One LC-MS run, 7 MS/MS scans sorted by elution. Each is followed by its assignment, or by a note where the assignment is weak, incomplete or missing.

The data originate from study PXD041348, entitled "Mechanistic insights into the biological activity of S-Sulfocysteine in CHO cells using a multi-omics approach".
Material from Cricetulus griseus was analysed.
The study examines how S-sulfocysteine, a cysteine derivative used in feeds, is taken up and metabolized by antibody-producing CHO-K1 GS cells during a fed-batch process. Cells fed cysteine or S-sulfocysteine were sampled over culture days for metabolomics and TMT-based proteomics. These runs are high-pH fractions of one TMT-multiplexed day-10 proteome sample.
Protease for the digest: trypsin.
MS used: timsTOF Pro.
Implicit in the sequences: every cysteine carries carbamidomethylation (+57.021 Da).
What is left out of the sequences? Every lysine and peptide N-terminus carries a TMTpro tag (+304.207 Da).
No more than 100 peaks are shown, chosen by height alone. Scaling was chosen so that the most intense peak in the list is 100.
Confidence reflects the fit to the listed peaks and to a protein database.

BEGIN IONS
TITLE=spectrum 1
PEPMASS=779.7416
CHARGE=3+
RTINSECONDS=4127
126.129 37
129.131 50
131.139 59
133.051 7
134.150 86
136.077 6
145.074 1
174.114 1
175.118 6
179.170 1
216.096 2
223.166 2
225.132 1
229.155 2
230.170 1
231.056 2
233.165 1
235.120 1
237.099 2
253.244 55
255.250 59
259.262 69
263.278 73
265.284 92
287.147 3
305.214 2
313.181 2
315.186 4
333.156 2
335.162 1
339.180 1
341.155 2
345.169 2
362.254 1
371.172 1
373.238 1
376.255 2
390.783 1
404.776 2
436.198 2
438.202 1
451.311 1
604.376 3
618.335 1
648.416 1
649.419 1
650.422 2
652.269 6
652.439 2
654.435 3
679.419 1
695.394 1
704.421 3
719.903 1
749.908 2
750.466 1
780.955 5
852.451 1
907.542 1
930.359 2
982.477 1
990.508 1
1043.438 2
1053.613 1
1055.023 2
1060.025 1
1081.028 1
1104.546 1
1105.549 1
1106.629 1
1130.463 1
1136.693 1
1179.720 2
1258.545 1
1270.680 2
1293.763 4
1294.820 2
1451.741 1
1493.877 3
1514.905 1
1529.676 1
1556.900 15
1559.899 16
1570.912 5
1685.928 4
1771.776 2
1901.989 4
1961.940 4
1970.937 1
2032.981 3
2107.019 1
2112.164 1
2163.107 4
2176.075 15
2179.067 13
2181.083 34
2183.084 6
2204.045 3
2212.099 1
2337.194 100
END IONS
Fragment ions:
y1 +R: 175.118
y3 +CT: 436.198
y5 +TD: 652.269
y7 +YD: 930.359
y8 +L: 1043.438
y9 +S: 1130.463
y11 +GA: 1258.545
y14 +PSS: 1529.676
y15 +K: 1961.940
b1 +A: 376.255
b2^2 +K: 404.776
b6: 1136.693
b7^2 +A: 604.376
b9^2 +SL: 704.421
b10 +Y: 1570.912
b11 +D: 1685.928
b13 +TD: 1901.989
b15 +CT: 2163.107
p: 2337.194
Y immonium: 136.077
tag ion: 305.214
tag reporter: 126.129
tag reporter: 129.131
tag reporter: 131.139
tag reporter: 134.150
Putative peptide: AKPSSGASLYDTDCTR
Confidence: 0.85
Precursor error: +4.4 ppm
Share of listed intensity explained: 42%
Observed mass: 2336.203 Da

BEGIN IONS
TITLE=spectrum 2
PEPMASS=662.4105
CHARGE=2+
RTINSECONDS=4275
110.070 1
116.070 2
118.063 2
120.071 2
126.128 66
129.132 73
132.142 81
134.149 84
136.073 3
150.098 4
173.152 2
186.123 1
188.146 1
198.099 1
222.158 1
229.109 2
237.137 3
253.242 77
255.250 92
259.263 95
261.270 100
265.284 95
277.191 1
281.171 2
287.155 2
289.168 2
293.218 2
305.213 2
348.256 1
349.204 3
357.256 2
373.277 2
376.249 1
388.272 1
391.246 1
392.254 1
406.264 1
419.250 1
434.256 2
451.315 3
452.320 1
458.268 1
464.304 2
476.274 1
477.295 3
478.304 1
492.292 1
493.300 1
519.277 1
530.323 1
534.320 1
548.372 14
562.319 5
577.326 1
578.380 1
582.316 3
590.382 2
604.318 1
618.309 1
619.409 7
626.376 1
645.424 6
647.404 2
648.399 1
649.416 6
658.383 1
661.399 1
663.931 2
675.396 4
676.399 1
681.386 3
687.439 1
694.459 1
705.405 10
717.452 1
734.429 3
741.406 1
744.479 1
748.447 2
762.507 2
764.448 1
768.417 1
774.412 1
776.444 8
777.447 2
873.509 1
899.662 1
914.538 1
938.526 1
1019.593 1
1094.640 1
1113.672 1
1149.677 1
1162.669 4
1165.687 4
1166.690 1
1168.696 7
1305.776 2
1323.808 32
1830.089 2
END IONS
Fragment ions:
y1 +K: 451.315
y2 +P: 548.372
y3 +A: 619.409
y4 +D: 734.429
b1 +A: 376.249
b2 +T: 477.295
b3 +I: 590.382
b4 +D: 705.405
b5 +A: 776.444
b6 +P: 873.509
a1: 348.256
a5: 748.447
p: 1323.808
tag ion: 305.213
tag reporter: 126.128
tag reporter: 129.132
tag reporter: 132.142
tag reporter: 134.149
y1+i: 452.320
b5+i: 777.447
Putative peptide: ATIDAPK
Confidence: 0.60
Observed mass: 1322.806 Da

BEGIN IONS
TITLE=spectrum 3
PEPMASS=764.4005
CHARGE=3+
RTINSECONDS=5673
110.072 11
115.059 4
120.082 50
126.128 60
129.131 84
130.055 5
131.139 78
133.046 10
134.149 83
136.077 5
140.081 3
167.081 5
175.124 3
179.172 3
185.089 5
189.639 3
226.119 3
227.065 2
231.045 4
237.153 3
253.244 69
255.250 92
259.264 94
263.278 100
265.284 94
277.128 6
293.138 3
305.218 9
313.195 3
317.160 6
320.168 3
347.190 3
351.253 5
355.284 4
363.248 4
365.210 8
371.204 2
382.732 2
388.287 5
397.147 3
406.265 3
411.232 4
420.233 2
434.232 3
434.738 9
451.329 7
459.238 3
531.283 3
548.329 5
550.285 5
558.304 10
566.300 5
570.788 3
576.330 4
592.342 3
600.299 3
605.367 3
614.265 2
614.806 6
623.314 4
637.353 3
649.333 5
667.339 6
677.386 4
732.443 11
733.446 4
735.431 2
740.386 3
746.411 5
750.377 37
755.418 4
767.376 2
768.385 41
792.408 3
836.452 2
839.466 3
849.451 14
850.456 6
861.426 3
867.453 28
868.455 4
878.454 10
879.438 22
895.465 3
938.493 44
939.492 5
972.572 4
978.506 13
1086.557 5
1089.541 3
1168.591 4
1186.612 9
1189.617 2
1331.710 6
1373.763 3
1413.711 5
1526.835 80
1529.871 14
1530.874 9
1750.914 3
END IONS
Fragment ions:
y2 +D(-h2o)K: 548.329
y3 +E: 677.386
y5 +NS: 878.454
b1 +T: 406.265
b2 +C: 566.300
b3 +T: 667.339
b4 +T: 768.385
b5 +V: 867.453
b6 +A: 938.493
b8 +FT: 1186.612
b10 +QV: 1413.711
y4-H2O: 746.411
y5-NH3: 861.426
y8-NH3: 1189.617
b3-H2O: 649.333
b4-H2O: 750.377
b5-H2O: 849.451
b8-H2O: 1168.591
a5: 839.466
F immonium: 120.082
tag reporter: 126.128
tag reporter: 129.131
tag reporter: 131.139
tag reporter: 134.149
b5-H2O+i: 850.456
b5+i: 868.455
b6+i: 939.492
Putative peptide: TCTTVAFTQVNSED(-h2o)K
Confidence: 0.65
Also possible: TCTTVAFTQVNS(-h2o)EDK - 0.15; TCTTVAFTQVNSE(-h2o)DK - 0.10
The site of the modification is ambiguous.
Observed mass: 2290.180 Da

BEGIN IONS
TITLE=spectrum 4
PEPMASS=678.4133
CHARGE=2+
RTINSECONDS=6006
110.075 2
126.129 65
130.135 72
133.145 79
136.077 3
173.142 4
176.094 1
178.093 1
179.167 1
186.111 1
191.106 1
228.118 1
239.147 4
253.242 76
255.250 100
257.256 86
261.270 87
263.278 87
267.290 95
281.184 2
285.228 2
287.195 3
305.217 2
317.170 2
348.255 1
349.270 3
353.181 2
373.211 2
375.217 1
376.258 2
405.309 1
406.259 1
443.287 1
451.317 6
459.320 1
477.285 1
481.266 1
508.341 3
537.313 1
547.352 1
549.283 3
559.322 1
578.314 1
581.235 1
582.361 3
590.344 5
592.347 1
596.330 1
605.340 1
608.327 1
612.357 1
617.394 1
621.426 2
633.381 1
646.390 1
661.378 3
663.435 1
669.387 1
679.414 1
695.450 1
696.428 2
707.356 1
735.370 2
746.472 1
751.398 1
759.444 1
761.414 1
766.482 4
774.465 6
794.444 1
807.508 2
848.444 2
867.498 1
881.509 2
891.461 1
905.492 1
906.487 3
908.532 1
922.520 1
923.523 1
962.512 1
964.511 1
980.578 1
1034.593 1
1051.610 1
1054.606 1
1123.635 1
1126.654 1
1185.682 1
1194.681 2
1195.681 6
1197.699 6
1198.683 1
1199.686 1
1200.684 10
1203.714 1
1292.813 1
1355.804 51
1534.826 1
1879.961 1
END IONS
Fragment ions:
y1 +K: 451.317
y2 +M: 582.361
y3 +L: 695.450
y4 +A: 766.482
y5 +D: 881.509
y6 +V: 980.578
b1 +A: 376.258
b3 +VD: 590.344
b4 +A: 661.378
b5 +L: 774.465
b6 +M: 905.492
a1: 348.255
a5: 746.472
tag reporter: 126.129
tag reporter: 130.135
tag reporter: 133.145
Putative peptide: AVDALMK
Confidence: 0.75
Observed mass: 1354.812 Da

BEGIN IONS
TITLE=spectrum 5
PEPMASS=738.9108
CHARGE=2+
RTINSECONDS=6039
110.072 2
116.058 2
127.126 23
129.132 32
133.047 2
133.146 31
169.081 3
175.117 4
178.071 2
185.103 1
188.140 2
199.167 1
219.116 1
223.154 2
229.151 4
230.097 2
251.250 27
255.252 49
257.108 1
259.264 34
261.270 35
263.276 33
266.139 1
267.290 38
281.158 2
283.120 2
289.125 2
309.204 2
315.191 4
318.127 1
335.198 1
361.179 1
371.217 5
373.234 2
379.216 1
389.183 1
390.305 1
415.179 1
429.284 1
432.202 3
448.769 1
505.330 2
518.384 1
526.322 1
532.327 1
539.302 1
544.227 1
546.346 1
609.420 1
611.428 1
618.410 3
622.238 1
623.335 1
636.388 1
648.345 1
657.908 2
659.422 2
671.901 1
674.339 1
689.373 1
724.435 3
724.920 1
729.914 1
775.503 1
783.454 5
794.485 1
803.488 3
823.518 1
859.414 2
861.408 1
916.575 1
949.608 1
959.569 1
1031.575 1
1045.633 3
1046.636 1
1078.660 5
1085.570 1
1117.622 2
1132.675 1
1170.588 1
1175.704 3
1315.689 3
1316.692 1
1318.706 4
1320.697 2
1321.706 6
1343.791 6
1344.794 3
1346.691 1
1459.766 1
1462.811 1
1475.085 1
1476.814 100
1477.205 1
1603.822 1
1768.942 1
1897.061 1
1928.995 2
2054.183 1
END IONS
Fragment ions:
y1 +R: 175.117
y3 +PC: 432.202
y5 +LE: 674.339
y7 +GQ: 859.414
y9 +II: 1085.570
b2 +SI: 505.330
b3 +I: 618.410
b5 +GQ: 803.488
b6 +L: 916.575
b7 +E: 1045.633
y2-NH3: 318.127
y3-NH3: 415.179
y4-NH3: 544.227
a5: 775.503
p-H2O^2: 729.914
p: 1476.814
tag reporter: 127.126
tag reporter: 129.132
tag reporter: 133.146
b7+i: 1046.636
Putative peptide: SIIGQLEPCR
Confidence: 0.70
Observed mass: 1475.807 Da

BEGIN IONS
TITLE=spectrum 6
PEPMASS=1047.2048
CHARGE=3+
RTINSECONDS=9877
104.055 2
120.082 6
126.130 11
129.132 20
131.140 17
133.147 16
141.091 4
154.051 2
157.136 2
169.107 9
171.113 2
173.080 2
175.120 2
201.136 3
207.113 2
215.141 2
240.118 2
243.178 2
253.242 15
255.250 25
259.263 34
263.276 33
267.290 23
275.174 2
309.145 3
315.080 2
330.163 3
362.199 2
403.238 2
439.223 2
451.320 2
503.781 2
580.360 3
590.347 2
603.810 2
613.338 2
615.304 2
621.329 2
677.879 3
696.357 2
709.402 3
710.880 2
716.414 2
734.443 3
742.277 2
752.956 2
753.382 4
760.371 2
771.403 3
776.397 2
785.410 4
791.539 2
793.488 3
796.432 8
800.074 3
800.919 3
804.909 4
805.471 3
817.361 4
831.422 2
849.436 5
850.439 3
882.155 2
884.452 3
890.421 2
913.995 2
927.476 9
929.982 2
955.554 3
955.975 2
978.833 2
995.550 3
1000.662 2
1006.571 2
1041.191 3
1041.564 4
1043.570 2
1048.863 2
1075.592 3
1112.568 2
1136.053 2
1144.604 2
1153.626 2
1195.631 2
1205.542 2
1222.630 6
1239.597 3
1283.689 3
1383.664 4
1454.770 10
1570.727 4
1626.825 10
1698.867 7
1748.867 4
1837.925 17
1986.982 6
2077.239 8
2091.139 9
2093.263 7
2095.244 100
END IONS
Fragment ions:
y1 +K: 451.320
y2 +E: 580.360
y3 +E: 709.402
y4 +S: 796.432
y5 +M: 927.476
y7 +LI: 1153.626
b5: 734.443
b6 +A: 805.471
b12: 1454.770
b14 +DG: 1626.825
b18: 1986.982
b5-H2O: 716.414
b10-H2O: 1222.630
b17-H2O: 1837.925
p-H2O^3: 1041.191
M immonium: 104.055
F immonium: 120.082
tag reporter: 126.130
tag reporter: 129.132
tag reporter: 131.140
tag reporter: 133.147
Putative peptide: GTVTAANSSFLTDGASAMLIMSEEK
Confidence: 0.90
Precursor error: -4.7 ppm
Share of listed intensity explained: 27%
Observed mass: 3138.593 Da

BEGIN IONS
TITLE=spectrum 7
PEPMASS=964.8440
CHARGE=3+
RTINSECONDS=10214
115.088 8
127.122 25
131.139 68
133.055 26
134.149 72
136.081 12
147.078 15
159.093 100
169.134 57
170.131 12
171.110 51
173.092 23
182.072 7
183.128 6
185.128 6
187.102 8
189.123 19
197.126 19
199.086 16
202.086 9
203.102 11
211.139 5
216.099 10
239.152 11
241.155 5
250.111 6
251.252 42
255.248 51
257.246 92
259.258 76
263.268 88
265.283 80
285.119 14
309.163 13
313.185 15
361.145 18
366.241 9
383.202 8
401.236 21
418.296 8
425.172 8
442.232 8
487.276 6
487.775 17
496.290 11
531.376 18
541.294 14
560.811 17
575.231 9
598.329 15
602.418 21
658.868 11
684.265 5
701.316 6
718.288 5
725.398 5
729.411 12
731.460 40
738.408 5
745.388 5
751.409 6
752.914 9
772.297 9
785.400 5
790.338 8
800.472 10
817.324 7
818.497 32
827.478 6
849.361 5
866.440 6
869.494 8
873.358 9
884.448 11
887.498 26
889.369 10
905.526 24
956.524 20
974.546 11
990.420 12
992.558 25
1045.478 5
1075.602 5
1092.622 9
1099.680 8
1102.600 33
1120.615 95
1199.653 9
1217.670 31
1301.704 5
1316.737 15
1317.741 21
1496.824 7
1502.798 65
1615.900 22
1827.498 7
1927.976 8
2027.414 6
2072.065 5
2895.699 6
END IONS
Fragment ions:
y2 +GL: 189.123
y8: 729.411
b1 +I: 418.296
b2 +L: 531.376
b3 +A: 602.418
b4 +E: 731.460
b5 +S: 818.497
b6 +S: 905.526
b7 +S: 992.558
b8 +Q: 1120.615
b9 +P: 1217.670
b10 +V: 1316.737
b12 +WL: 1615.900
b7-H2O: 974.546
b8-H2O: 1102.600
b9-H2O: 1199.653
a8: 1092.622
GVVG internal: 313.185
PTSGV internal: 442.232
PVWL internal: 496.290
PTSGVV internal: 541.294
W immonium: 159.093
tag reporter: 127.122
tag reporter: 131.139
tag reporter: 134.149
b10+i: 1317.741
Putative peptide: ILAESSSQPVWLTATDCPTSGVVGL
Confidence: 0.90
Precursor error: +6.6 ppm
Share of listed intensity explained: 38%
Observed mass: 2891.510 Da